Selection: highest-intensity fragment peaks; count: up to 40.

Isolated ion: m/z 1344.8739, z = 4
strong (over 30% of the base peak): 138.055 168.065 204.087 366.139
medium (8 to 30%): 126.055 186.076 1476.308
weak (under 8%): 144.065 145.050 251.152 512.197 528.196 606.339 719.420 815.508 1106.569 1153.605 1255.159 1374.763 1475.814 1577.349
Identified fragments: no ion series assigned
Potential peptides: no peptide assigned
Observed mass: 5375.466 Da

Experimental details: Species: Mus musculus. Recorded for this sample: genotype: wild type; material: kidney; extract: integral membrane fraction (carbonate-extracted); time: adult. Enzyme used for proteolysis: trypsin.